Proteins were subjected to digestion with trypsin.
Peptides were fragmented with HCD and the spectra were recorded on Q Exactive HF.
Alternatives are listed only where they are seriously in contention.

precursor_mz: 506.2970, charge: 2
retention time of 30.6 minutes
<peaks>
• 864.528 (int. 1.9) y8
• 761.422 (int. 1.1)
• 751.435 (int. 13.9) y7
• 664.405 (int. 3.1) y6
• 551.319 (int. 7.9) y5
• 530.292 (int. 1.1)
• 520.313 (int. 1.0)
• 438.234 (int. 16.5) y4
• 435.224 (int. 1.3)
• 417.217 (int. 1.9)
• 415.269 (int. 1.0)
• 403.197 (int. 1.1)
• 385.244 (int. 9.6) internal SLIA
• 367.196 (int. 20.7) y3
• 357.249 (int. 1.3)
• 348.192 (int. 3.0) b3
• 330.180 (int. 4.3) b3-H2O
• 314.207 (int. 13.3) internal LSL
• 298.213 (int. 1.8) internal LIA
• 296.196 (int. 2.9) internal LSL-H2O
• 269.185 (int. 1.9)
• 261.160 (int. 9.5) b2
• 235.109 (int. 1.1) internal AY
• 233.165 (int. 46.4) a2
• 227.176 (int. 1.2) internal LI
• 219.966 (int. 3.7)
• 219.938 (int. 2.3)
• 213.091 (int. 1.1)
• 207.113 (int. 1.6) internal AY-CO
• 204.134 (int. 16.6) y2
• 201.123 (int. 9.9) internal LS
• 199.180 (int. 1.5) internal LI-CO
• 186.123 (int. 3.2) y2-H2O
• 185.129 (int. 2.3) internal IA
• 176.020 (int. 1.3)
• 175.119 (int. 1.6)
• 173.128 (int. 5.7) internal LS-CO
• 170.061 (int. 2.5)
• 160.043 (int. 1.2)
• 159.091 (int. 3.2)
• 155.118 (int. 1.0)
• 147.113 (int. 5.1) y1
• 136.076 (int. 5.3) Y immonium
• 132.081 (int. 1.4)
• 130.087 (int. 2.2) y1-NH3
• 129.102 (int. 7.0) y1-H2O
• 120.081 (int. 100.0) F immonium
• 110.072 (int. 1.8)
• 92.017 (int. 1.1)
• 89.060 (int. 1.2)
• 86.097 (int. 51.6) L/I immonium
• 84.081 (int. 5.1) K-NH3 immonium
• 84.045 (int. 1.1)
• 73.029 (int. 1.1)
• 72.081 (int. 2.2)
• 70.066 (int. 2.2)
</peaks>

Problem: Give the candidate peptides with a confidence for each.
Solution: FLSLIAYGK (99%)

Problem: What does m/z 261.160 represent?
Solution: The m/z 261.160 peak is b2, meaning the first 2 residues (FL), charge 1+.

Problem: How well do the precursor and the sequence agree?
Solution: m/z calculated: 506.2973. Resulting error: -0.6 ppm.